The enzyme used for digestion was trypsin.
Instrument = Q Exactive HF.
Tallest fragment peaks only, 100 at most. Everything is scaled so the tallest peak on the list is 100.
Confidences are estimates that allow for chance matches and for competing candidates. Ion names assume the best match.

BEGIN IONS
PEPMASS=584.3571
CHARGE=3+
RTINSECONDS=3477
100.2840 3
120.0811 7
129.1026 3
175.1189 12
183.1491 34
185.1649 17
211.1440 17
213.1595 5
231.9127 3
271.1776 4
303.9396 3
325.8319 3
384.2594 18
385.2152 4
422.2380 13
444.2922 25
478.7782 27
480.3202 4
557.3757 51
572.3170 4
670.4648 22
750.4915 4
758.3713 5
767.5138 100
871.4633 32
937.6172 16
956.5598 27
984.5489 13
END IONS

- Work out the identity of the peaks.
  175.1189: y1+ | 183.1491: int LP-CO | 185.1649: int VL-CO | 211.1440: int LP | 213.1595: int VL | 271.1776: y2-NH3+ | 384.2594: y7++ | 444.2922: y4+ | 480.3202: int PILGV | 557.3757: y5+ | 572.3170: b5+ | 670.4648: y6+ | 750.4915: y7-NH3+ | 767.5138: y7+ | 871.4633: b8+ | 937.6172: y9+ | 984.5489: b9+

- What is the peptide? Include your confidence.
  {"RSKAEELGLPILGVLR": 0.99}

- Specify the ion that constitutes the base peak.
  You are looking at y7+ at m/z 767.5138, which corresponds to the last 7 residues (PILGVLR), charge 1+.

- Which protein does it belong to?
  3-ketoacyl-CoA thiolase, peroxisomal (ACAA1, P09110), residues 290 to 305.

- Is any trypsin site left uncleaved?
  2 missed: after R1 and K3.

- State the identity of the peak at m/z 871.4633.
  The ion observed at m/z 871.4633 is b8+. It represents the first 8 residues (RSKAEELG), charge 1+.